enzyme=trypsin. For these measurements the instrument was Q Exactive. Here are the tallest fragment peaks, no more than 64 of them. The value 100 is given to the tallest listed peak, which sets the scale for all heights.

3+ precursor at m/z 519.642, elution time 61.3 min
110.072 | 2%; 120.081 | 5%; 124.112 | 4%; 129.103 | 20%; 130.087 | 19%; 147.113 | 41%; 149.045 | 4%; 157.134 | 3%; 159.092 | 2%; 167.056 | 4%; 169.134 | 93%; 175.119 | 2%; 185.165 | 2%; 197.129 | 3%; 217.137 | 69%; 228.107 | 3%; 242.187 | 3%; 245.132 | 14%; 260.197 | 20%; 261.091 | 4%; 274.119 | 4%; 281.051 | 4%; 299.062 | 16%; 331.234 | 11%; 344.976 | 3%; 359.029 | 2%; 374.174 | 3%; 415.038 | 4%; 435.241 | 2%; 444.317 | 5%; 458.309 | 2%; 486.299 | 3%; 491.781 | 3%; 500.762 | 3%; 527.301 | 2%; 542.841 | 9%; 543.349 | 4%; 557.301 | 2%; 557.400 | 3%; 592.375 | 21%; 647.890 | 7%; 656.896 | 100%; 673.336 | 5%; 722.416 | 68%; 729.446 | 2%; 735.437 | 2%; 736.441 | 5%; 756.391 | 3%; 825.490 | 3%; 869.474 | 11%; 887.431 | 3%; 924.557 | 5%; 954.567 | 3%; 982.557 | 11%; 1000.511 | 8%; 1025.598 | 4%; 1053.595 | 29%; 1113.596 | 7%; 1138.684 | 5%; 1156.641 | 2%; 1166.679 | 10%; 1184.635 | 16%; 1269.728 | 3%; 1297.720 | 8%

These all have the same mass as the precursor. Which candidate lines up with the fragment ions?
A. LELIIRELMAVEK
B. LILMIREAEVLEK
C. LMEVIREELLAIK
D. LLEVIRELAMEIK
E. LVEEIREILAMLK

Answer: C, LMEVIREELLAIK.

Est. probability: 0.99
Fragment annotation:
y1-H2O+ 129.103
y1-NH3+ 130.087
y1+ 147.113
a2+ 217.137
y2-H2O+ 242.187
b2+ 245.132
y2+ 260.197
internal ME 261.091
y3+ 331.234
b3+ 374.174
y4+ 444.317
y8++ 486.299
b8++ 500.762
y9++ 542.841
y9++ isotope 543.349
b9++ 557.301
y5+ 557.400
y10++ 592.375
y11-H2O++ 647.890
y11++ 656.896
y12++ 722.416
y8-NH3+ 954.567
b8+ 1000.511
b9+ 1113.596
a11+ 1269.728
b11+ 1297.720